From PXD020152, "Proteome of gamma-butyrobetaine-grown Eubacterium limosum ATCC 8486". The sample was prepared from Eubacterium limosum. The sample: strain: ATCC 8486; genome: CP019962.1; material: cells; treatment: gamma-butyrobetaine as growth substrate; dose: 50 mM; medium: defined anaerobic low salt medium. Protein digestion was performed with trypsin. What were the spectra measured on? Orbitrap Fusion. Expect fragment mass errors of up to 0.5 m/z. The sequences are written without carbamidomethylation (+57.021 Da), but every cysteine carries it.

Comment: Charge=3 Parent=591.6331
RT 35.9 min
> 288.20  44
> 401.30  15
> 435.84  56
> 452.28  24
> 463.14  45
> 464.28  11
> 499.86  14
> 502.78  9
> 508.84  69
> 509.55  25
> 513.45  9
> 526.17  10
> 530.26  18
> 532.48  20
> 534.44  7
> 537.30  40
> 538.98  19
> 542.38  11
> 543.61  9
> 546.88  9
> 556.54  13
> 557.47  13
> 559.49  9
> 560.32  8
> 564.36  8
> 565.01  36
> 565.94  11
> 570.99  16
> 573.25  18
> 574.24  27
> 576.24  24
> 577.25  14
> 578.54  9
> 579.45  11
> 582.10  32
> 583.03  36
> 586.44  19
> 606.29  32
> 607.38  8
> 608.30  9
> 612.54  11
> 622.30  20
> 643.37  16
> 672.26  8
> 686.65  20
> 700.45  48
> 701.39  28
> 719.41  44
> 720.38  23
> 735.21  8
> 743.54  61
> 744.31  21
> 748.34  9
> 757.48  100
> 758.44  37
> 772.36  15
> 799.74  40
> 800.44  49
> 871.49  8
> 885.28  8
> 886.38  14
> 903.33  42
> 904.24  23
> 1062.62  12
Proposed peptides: {"CEGVDADGVIGGIELLR": 0.99}
Formula: C74H125N21O27S; Error: +0.0 ppm; Bonds covered: 8 of 16
What each peak is:
| m/z | ion |
|---|---|
| 288.20 | y_2 |
| 401.30 | y_3 |
| 435.84 | y_8(2+) |
| 452.28 | b_9(2+) |
| 499.86 | b_10-H2O(2+) |
| 508.84 | b_10(2+) |
| 530.26 | y_4 |
| 537.30 | b_11(2+) |
| 622.30 | b_13(2+) |
| 643.37 | y_5 |
| 700.45 | y_6 |
| 701.39 | y_6 isotope |
| 743.54 | b_15(2+) |
| 757.48 | y_7 |
| 758.44 | y_7 isotope |
| 799.74 | b_16(2+) |
| 885.28 | b_9-H2O |
| 903.33 | b_9 |
| 904.24 | b_9 isotope |